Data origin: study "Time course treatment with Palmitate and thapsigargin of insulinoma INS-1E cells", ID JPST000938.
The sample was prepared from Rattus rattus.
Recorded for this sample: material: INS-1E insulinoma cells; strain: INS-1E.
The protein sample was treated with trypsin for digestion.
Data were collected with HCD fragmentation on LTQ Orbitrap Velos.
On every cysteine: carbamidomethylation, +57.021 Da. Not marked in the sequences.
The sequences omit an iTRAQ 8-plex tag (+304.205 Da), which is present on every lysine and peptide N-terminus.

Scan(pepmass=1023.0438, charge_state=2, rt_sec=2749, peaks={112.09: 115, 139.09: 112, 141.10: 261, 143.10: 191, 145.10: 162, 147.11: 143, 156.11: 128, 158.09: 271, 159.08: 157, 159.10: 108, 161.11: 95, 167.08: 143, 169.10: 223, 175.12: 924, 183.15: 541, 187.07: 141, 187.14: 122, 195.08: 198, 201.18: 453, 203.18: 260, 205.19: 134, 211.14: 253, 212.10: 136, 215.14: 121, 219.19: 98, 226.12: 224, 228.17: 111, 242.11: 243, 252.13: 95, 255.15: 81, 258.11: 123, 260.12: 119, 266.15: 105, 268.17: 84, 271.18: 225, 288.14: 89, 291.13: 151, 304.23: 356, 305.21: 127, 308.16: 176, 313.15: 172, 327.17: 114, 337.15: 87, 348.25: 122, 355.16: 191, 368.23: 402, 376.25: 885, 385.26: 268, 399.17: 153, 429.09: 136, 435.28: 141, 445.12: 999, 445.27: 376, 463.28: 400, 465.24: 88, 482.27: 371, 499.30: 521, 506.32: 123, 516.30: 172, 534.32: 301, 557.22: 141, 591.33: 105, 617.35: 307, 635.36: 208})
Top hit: ASATIIEPAGESDNPLR
Confidence in the match: 90%
Modified residues: only the fixed ones
Chemical formula: C80[13C]7H145N24[15N]O31
Calculated mass: 2044.0744 Da
Intensity explained: 63%
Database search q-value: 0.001
Measured neutral mass: 2044.073 Da
Stretches of unproven order: I5-D13, P15-L16
Matched peaks:
112.09 → R-NH3 immonium
141.10 → int(PA-CO)
158.09 → y1-NH3
159.08 → int(SA)
169.10 → int(PA)
175.12 → y1
183.15 → int(PL-CO)
187.07 → int(GE)
187.14 → int(TI-CO)
211.14 → int(PL)
212.10 → int(NP)
215.14 → int(TI)
226.12 → int(PAG)
242.11 → int(SAT-H2O)
258.11 → int(AGE)
260.12 → int(SAT)
271.18 → y2-NH3
305.21 → cleaved tag
348.25 → a1
355.16 → int(EPAG)
368.23 → y3-NH3
376.25 → b1
385.26 → y3
435.28 → a2
445.27 → b2-H2O
463.28 → b2
482.27 → y4-NH3
499.30 → y4
506.32 → a3
516.30 → b3-H2O
534.32 → b3
557.22 → int(PAGESD)
617.35 → b4-H2O
635.36 → b4